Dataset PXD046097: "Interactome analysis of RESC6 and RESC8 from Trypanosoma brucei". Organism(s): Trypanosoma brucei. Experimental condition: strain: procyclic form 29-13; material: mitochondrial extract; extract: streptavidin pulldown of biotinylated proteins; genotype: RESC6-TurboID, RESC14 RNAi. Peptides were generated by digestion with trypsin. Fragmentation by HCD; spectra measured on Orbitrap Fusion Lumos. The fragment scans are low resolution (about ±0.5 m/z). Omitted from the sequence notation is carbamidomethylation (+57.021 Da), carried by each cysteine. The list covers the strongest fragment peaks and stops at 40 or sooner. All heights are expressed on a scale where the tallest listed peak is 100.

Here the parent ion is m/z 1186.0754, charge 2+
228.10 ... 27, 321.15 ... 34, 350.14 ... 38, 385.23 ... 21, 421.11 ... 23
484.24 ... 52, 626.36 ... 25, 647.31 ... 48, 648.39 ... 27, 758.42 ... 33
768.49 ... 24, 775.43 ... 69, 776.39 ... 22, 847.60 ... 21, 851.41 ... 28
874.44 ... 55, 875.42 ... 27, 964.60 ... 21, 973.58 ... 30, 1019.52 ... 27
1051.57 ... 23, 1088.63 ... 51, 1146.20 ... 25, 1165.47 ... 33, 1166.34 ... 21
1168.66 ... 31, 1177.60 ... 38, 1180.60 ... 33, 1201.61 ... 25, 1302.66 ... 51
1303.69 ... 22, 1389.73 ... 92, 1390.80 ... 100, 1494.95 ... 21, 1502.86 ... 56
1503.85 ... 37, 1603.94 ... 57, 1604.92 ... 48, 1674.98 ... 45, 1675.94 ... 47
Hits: {"LYSM[Oxidation]DAATLSTLDVVQYYSSK": "secure"}
Molecular formula: C105H163N23O37S
Monoisotopic mass: 2370.1301 Da
Share of listed intensity explained: 76%
Bond coverage: 14 of 20
Protein: Kinteoplast poly(A) polymerase complex 1 subunit (Tb11.01.7510, Q381K1)
Protein positions: 353-373
Precursor neutral mass: 2370.136 Da
Order taken from the database: L1-D5, S19-K21
Peak annotations:
321.15	y3
484.24	y4
647.31	y5
775.43	y6
874.44	y7
973.58	y8
1088.63	y9
1201.61	y10
1302.66	y11
1389.73	y12
1502.86	y13
1603.94	y14
1674.98	y15
626.36	b5
768.49	b7
758.42	y6-NH3
851.41	b8-H2O
964.60	b9-H2O
1051.57	b10-H2O
648.39	y5+i
776.39	y6+i
875.42	y7+i
1303.69	y11+i
1390.80	y12+i
1503.85	y13+i
1604.92	y14+i
1675.94	y15+i